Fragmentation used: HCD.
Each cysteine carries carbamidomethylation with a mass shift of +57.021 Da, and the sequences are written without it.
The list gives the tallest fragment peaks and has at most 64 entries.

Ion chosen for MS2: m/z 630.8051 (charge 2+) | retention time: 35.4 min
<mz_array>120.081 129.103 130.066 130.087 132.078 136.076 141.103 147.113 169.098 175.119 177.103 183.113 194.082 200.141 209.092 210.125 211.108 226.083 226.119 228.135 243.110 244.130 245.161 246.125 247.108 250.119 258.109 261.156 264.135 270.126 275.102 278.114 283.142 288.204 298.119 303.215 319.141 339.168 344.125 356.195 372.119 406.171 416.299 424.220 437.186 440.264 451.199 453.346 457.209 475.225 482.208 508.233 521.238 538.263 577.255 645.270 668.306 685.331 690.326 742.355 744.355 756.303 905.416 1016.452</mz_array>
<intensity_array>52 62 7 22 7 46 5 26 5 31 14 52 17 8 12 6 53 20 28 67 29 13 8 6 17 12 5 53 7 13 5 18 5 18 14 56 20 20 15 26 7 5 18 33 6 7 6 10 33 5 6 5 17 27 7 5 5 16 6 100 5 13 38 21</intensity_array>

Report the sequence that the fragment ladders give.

Since the precursor at m/z 630.8051 has charge 2+, its neutral mass is 1259.596 Da.

The y ladder begins at 19.018 (water plus a proton) and is read from the C-terminus:
y1 147.113: +128.095 = K
y2 261.156: +114.043 = N
y3 424.220: +163.064 = Y
y4 538.263: +114.043 = N
y5 685.331: +147.068 = F
y6 742.355: +57.024 = G
y7 905.416: +163.061 = Y
What is left from the last y ion to MH+: 355.19 = a gap, left open

b ladder, read from the N-terminal end, beginning with a proton (1.007):
b2 228.135: +227.128 = a gap that fits A + R, or L/I + N, or Q + V (order open)
b3 356.195: +128.060 = Q

What the steps support is <gap 227.128>QYGFNYNK; they leave the rest open.

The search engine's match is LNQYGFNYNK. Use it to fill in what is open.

227.128 Da is LN, whose residues add up to 227.127.
Peptide mass: 1259.593 Da (calculated).

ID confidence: confident
Peak annotations:
- Imm-F, 120.081
- y(1)-H2O, 129.103
- y(1)-NH3, 130.087
- Imm-Y, 136.076
- y(1), 147.113
- a(2), 200.141
- b(2)-H2O, 210.125
- b(2)-NH3, 211.108
- b(2), 228.135
- int(NQ), 243.110
- y(2)-NH3, 244.130
- int(NY-CO), 250.119
- y(2), 261.156
- int(NY), 278.114
- int(GFN), 319.141
- b(3)-NH3, 339.168
- b(3), 356.195
- int(NQY), 406.171
- y(3), 424.220
- int(YGFN), 482.208
- y(4)-NH3, 521.238
- y(4), 538.263
- y(5)-NH3, 668.306
- y(5), 685.331
- y(6), 742.355
- y(7), 905.416
- y(8)-NH3, 1016.452